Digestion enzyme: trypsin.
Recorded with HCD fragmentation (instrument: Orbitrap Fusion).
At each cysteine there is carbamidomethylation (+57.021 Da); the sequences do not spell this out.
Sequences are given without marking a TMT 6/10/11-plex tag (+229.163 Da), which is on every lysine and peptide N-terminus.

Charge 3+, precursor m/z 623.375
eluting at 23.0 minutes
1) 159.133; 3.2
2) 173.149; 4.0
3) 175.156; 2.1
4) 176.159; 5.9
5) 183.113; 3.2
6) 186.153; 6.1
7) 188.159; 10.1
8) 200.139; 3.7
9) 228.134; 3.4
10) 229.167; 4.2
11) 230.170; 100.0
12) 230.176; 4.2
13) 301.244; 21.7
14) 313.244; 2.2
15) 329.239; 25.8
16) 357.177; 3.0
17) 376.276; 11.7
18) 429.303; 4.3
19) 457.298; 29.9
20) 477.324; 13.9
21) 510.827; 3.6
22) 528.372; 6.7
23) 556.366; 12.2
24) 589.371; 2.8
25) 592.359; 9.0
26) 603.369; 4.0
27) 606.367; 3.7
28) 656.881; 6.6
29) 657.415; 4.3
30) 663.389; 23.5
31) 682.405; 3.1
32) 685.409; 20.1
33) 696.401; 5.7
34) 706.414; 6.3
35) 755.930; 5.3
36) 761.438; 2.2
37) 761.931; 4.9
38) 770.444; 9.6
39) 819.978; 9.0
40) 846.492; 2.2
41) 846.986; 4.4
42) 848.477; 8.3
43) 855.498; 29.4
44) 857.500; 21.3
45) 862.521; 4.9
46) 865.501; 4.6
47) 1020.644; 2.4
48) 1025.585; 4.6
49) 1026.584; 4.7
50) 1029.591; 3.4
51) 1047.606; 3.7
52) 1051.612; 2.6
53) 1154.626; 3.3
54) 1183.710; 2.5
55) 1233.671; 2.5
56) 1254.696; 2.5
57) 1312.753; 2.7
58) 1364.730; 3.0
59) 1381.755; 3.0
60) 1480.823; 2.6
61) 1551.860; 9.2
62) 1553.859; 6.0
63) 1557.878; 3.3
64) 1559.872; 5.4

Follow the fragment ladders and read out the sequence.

The precursor is at m/z 623.375, its charge is 3+, and its neutral mass is 1867.103 Da.

y series read C-terminus first; origin at water plus a proton (19.018):
y1 376.276: +357.258 = K(+229.16)
y2 477.324: +101.048 = T
y3 606.367: +129.043 = E
y4 663.389: +57.022 = G
y5 1020.644: +357.255 = K(+229.16)
y6 1183.710: +163.066 = Y
y7 1312.753: +129.043 = E
Gap between the last y ion and the whole peptide (MH+): 555.36 = an unresolved gap

For the b series, read from the N-terminus and start from a proton (1.007):
b1 329.239: +328.232 = V with the terminal +229.16
b2 457.298: +128.059 = Q
b3 556.366: +99.068 = V
b4 685.409: +129.043 = E
b5 848.477: +163.068 = Y

Matched peptide: VQVEYKGETK. Calculated mass: 1867.102 Da.

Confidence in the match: confident
Assignments: {"376.276": "y1", "477.324": "y2", "606.367": "y3", "663.389": "y4", "1020.644": "y5", "510.827": "y5 2+", "1183.710": "y6", "592.359": "y6 2+", "1312.753": "y7", "656.881": "y7 2+", "706.414": "y8 2+", "770.444": "y9 2+", "329.239": "b1", "457.298": "b2", "556.366": "b3", "685.409": "b4", "848.477": "b5", "603.369": "b6 2+", "696.401": "b8 2+", "761.438": "y9-H2O 2+", "761.931": "y9-NH3 2+", "301.244": "a1", "429.303": "a2", "528.372": "a3", "657.415": "a4", "200.139": "int(QV-CO)", "228.134": "int(QV)", "357.177": "int(QVE)", "230.170": "cleaved tag"}